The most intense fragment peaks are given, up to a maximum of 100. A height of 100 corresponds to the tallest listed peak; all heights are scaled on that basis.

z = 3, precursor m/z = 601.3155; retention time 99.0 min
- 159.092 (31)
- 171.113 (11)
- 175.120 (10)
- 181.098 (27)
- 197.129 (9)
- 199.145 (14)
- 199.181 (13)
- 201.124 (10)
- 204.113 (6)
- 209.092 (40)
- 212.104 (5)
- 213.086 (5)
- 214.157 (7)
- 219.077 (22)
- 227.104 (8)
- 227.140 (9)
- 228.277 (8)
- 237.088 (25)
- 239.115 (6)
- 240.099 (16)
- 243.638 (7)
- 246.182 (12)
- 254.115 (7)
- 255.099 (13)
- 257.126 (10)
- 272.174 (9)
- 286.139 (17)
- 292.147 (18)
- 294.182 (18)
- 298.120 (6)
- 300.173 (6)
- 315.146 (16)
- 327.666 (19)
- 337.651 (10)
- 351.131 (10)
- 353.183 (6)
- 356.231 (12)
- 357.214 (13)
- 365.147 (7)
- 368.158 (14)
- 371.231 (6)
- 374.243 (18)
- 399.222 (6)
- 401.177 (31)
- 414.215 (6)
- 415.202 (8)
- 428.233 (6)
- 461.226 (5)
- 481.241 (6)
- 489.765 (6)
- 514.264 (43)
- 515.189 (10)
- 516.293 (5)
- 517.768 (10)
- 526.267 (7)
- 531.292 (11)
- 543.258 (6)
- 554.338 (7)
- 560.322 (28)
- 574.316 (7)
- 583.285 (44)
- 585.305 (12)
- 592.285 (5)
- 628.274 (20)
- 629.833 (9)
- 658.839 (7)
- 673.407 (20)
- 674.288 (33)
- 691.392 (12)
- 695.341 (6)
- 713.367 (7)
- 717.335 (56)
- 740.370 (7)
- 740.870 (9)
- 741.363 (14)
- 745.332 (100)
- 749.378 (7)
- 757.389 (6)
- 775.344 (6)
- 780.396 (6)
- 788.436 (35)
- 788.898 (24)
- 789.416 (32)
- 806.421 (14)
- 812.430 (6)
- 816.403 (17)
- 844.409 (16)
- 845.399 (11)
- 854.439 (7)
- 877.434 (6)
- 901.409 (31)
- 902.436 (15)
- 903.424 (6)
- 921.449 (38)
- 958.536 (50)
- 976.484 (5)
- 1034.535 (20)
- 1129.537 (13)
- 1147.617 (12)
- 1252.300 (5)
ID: RDEIC[Carbamidomethyl]AVGLDLWQVK
Reliability: 99%
Elemental formula: C79H128N22O24S
Monoisotopic mass: 1800.9193 Da
Intensity explained: 39%
Backbone bonds with an ion: 10 of 14
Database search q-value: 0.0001
Taxon: Bombyx mori
Residues whose order the peaks leave open: R1-E3, G8-L9, V14-K15
Fragment matches:
- 159.09: imm(W)
- 246.18: y2
- 286.14: internal GLD
- 337.65: b5++
- 356.23: y3-H2O
- 357.21: y3-NH3
- 374.24: y3
- 401.18: b3
- 414.22: internal WQV
- 415.20: internal DLW
- 428.23: internal LWQ
- 514.26: b4
- 543.26: internal DLWQ
- 560.32: y4
- 673.41: y5
- 674.29: b5
- 717.34: a6
- 745.33: b6
- 757.39: y13-NH3++
- 788.44: y6
- 816.40: a7
- 844.41: b7
- 958.54: y8
- 1129.54: b10

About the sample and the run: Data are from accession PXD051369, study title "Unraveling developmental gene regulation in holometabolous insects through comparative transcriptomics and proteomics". Sample organism: Bombyx mori. The sample: material: whole animal; time: pupa, day 3 post-pupation; stage: pupa. Proteolysis: trypsin. Instrument and fragmentation method: Orbitrap Exploris 480, HCD.